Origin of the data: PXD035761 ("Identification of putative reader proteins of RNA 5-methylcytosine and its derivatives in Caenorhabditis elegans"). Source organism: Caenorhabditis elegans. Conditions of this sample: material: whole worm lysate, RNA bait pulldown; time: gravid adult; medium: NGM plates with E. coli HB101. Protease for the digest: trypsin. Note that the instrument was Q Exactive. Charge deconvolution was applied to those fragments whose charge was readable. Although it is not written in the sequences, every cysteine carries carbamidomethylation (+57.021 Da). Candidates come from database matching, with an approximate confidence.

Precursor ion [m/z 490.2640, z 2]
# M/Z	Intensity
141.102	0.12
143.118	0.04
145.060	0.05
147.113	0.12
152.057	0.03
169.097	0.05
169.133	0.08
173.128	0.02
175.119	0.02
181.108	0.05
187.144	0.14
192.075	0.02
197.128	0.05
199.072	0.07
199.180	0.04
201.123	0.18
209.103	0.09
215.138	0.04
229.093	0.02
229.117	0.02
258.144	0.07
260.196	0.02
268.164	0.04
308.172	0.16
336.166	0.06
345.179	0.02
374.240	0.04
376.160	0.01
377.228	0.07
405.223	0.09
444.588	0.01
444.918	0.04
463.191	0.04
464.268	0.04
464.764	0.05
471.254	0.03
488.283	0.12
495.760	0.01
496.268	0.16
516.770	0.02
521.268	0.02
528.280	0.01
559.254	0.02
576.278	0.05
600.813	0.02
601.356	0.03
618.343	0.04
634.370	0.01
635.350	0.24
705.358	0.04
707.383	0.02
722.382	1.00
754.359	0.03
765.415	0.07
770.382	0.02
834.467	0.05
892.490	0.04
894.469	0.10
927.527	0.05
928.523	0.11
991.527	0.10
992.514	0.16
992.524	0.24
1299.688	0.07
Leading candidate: SGISFNNLK (0.99)
PTMs: none | Formula: C43H70N12O14 | Theoretical neutral mass: 978.5134 Da | Matched intensity: 37% | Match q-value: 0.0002 | Protein: SURF6 homolog gldi-11 (gldi-11, Q23525) | Protein positions: 320-328 | Species: Caenorhabditis elegans | Neutral mass: 978.513 Da | Order taken from the database: none
Marked peaks: 147.113 (y1), 260.196 (y2), 374.240 (y3), 488.283 (y4), 635.350 (y5), 722.382 (y6), 892.490 (y8), 145.060 (b2), 258.144 (b3), 345.179 (b4), 471.254 (y4-NH3), 705.358 (y6-NH3), 376.160 (int FNN), 463.191 (int SFNN)